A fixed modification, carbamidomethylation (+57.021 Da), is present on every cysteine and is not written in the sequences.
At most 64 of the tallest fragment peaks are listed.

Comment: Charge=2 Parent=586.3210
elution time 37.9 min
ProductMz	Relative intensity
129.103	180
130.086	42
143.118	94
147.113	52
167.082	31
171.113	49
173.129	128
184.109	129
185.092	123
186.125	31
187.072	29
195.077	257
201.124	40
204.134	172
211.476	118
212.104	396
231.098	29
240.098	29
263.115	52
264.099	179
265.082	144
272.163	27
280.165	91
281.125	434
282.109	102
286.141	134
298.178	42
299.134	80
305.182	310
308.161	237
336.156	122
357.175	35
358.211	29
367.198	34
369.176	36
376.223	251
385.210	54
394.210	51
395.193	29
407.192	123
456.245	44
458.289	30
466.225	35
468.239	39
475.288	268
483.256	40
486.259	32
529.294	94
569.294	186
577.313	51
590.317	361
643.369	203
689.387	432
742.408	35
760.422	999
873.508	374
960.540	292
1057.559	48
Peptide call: NPSIAVDVATGK (confidence 0.99)
Calculated monoisotopic mass: 1170.6245 Da
Share of listed intensity explained: 78%
Bonds covered: 11 of 11
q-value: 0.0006
Observed mass: 1170.627 Da
Ions assigned: 129.103 y1-H2O, 130.086 y1-NH3, 143.118 int(AV-CO), 147.113 y1, 167.082 int(PS-H2O), 171.113 int(AV), 173.129 int(SI-CO), 184.109 a2, 185.092 int(PS), 186.125 y2-H2O, 195.077 b2-NH3, 201.124 int(SI), 204.134 y2, 212.104 b2, 272.163 int(SIA), 280.165 int(PSI-H2O), 281.125 b3-H2O, 282.109 b3-NH3, 286.141 int(AVD), 298.178 int(PSI), 299.134 b3, 305.182 y3, 358.211 y4-H2O, 376.223 y4, 385.210 int(AVDV), 394.210 b4-H2O, 395.193 b4-NH3, 466.225 b5-NH3, 475.288 y5, 483.256 b5, 529.294 y11 2+, 577.313 p-H2O 2+, 590.317 y6, 689.387 y7, 742.408 y8-H2O, 760.422 y8, 873.508 y9, 960.540 y10

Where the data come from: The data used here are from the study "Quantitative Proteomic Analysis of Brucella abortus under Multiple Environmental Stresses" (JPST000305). The sample comes from Brucella abortus. Cells were washed, sonicated in lysis buffer, then proteins were reduced, alkylated and trypsin-digested in solution. Nano-LC C18, 195 min gradient, Q Exactive HF, data-dependent top-15 HCD, label-free quantification with Proteome Discoverer/SEQUEST. Conditions of this sample: strain: 104-M; material: cells. The protease here was trypsin.